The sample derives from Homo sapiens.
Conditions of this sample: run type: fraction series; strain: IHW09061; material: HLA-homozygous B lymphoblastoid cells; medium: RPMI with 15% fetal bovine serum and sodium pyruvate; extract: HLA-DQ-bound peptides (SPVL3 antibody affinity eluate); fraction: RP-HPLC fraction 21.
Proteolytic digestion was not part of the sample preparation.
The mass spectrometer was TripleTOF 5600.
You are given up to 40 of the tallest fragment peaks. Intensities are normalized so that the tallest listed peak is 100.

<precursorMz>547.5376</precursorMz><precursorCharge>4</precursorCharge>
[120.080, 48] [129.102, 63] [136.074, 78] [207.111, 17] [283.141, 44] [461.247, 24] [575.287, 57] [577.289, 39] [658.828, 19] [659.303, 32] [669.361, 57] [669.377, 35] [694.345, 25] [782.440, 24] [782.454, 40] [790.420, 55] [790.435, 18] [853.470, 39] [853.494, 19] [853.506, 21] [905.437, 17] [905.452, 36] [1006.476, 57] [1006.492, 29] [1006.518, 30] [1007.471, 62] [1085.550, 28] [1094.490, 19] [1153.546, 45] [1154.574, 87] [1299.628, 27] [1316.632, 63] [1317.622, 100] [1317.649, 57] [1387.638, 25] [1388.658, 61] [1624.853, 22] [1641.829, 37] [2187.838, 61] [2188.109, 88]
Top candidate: ESLKTQLAYFTDSKNTGRQ
Confidence: high
Mods: none | Calculated monoisotopic mass: 2186.0968 Da | Explained intensity: 51% | Bond coverage: 8 of 18 | Stretches of unproven order: E1-L7, S13-K14, T16-Q19
Interpreted peaks: y4 = 461.25, y5 = 575.29, y7 = 790.42, y8 = 905.44, y9 = 1006.49, y10 = 1153.55, y10++ = 577.29, y11 = 1316.63, y11++ = 658.83, y12 = 1387.64, y12++ = 694.35, y11-NH3 = 1299.63, b6-H2O = 669.36, b7-H2O = 782.44, b8-H2O = 853.47, b16-H2O++ = 905.45, imm. F = 120.08, imm. Y = 136.07, y11 isotope = 1317.62, y11 isotope = 1317.65